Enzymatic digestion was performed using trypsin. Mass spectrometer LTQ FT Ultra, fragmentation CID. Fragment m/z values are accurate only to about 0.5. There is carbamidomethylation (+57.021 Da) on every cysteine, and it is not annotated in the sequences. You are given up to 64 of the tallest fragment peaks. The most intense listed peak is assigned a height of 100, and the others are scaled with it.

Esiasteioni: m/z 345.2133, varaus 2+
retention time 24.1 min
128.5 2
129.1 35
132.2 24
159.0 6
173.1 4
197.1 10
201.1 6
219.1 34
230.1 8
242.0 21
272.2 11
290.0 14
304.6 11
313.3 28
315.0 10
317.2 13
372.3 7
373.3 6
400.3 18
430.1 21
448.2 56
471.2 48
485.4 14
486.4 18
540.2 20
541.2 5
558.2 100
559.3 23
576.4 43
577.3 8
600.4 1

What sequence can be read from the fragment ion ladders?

The precursor has m/z 345.2133 and charge 2+, which gives a neutral mass of 688.412 Da.

y-ion series, C-terminus onward, starting at 19.018 (water plus a proton):
y1 132.2: +113.2 = L/I
y2 219.1: +86.9 = S
y3 290.0: +70.9 = A
y5 448.2: +158.2 = a gap consistent with A + S, or G + T
y6 576.4: +128.2 = K/Q
MH+ - last y ion: 113.0 = L/I

For the b series, read from the N-terminus and start from a proton (1.007):
b2 242.0: +241.0 = a gap consistent with K/Q + L/I
b4 400.3: +158.3 = a gap consistent with A + S, or G + T
b5 471.2: +70.9 = A
b6 558.2: +87.0 = S
From the last b ion to the whole peptide (MH+ - H2O): 113.2 = L/I

Together the steps give L(K/Q){158.3}ASL, with each open stretch written as its mass. Any L could be I.

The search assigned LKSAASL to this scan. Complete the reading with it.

158.3 Da is SA, whose residues add up to 158.069.
Calculated mass 688.412 Da; observed 688.412 Da.

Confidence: 98%
Fragment matches: y1 = 132.2 | y2 = 219.1 | y3 = 290.0 | y5 = 448.2 | y6 = 576.4 | b2 = 242.0 | b4 = 400.3 | b5 = 471.2 | b6 = 558.2 | y2-H2O = 201.1 | y3-H2O = 272.2 | b6-H2O = 540.2 | a4 = 372.3 | b6 M+1 = 559.3 | y6 M+1 = 577.3